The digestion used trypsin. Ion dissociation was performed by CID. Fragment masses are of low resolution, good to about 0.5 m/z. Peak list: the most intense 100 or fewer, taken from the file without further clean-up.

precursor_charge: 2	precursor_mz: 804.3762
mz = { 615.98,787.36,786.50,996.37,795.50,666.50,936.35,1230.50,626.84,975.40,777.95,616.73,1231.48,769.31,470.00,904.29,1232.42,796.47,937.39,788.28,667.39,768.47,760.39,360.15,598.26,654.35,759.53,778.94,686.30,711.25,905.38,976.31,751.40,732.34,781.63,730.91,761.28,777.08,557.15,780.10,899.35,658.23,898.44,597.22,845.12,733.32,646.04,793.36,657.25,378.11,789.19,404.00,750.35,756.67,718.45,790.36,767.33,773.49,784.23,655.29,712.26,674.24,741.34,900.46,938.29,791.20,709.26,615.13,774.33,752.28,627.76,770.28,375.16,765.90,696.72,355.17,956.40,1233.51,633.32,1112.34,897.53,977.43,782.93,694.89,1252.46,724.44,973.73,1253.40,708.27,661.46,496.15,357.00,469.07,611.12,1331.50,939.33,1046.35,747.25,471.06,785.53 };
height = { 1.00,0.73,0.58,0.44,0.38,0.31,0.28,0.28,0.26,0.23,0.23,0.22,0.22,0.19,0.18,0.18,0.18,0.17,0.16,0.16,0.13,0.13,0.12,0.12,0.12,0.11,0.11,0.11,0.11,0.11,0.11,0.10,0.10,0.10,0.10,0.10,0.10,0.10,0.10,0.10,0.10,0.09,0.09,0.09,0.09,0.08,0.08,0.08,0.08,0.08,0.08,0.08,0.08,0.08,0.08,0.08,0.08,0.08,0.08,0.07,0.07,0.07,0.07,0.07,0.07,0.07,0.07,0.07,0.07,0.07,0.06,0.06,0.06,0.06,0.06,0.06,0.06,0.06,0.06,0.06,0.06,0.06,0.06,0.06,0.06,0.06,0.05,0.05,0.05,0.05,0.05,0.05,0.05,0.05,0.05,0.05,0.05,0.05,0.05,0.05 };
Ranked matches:
1. EFTPSAADADEVEVK, near certain
Formula: C69H106N16O28 | Mass error: +1.0 ppm | Intensity explained: 28% | Stretches of unproven order: E1-F2, P4-S5, D8-A9, D10-V12, E13-K15
Explained peaks: b3-H2O = 360.15, y3 = 375.16, b3 = 378.11, b6-H2O = 615.13, y12++ = 615.98, b6 = 633.32, y13++ = 666.50, b7-H2O = 686.30, y6 = 718.45, p-H2O++ = 795.50, y8 = 904.29, y8 M+1 = 905.38, y9 = 975.40, y9 M+1 = 976.31, y10 = 1046.35, y12 = 1230.50, y12 M+1 = 1231.48, y13 = 1331.50